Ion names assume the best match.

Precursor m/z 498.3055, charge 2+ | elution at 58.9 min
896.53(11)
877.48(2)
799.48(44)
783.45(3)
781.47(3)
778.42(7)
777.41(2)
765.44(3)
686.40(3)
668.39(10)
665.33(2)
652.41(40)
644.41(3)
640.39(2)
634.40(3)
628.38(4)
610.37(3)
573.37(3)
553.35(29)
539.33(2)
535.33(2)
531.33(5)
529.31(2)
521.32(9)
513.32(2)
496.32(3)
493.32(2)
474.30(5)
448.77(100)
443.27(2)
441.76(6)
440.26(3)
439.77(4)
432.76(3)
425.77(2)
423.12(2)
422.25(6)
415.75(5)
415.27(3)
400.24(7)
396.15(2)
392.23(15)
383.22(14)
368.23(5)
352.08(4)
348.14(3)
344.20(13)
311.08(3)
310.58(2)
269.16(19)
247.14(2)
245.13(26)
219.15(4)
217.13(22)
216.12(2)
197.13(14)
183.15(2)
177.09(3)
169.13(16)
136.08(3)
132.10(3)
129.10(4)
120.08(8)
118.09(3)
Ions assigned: 120.08 = imm F, 132.10 = y1, 169.13 = a2, 197.13 = b2, 217.13 = internal-PF-28, 219.15 = internal-FV-28, 245.13 = internal-PF, 247.14 = internal-FV, 269.16 = y2, 344.20 = b3, 368.23 = y3, 400.24 = y7^2+, 415.27 = a4, 422.25 = internal-GKVH, 432.76 = b8^2+, 443.27 = b4, 448.77 = y8^2+, 496.32 = y4, 529.31 = internal-PFVGK, 553.35 = y5, 610.37 = b6-18, 628.38 = b6, 652.41 = y6, 799.48 = y7, 896.53 = y8
Hits:
1) VPFVGKVHI - high
Mods: none | Precursor error: +0.1 ppm | Intensity explained: 71% | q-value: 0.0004 | Protein: GTP cyclohydrolase 1 (GCH1, P30793) | Residues: 146-154 | Observed mass: 994.596 Da | Residues the ladder does not order: none

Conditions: The biological material was derived from Homo sapiens. HLA-I immunoprecipitation from isolated hepatocytes; peptides eluted with 0.15% TFA, 10 kDa filtered, C18/HLB desalted; nanoLC (50 cm C18, 2 h gradient) on Orbitrap Fusion Lumos, positive mode, DDA with HCD fragmentation. Note that the peptides were measured with no protease digestion. Fragment spectra were generated by HCD and measured on Orbitrap Fusion Lumos.